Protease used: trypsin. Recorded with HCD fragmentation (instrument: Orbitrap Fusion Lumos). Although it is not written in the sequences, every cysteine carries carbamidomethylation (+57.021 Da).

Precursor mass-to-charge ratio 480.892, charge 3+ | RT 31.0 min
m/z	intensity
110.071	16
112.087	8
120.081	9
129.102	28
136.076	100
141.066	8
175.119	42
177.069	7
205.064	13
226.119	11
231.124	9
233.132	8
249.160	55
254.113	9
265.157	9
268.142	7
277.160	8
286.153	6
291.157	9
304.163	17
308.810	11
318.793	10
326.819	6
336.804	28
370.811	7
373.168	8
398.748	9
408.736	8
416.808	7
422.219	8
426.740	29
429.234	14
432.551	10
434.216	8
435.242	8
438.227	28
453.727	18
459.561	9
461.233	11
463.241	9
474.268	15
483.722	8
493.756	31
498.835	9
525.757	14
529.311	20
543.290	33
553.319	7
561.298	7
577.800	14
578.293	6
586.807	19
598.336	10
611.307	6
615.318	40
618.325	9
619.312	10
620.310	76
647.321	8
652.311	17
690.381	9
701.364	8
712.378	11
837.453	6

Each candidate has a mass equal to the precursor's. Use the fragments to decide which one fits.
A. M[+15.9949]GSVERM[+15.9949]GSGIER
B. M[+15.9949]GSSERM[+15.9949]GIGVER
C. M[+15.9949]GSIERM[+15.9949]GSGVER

A; M[+15.9949]GSVERM[+15.9949]GSGIER. Count of matched b and y ions: 9 for A, 4 for B and 4 for C.

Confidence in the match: almost certain
Peak identities: imm(R-NH3) at 112.087, b2-CH4SO+ at 141.066, y1+ at 175.119, a2+ at 177.069, b2+ at 205.064, y2-H2O+ at 286.153, y2+ at 304.163, y8-CH4SO++ at 429.234, precursor-CH4SO+++ at 459.561, y8++ at 461.233, y4+ at 474.268, y9-CH4SO++ at 493.756, y9++ at 525.757, y5-H2O+ at 543.290, y5+ at 561.298, y12-CH4SO++ at 615.318, y6+ at 618.325, y12++ at 647.321, y7-CH4SO+ at 701.364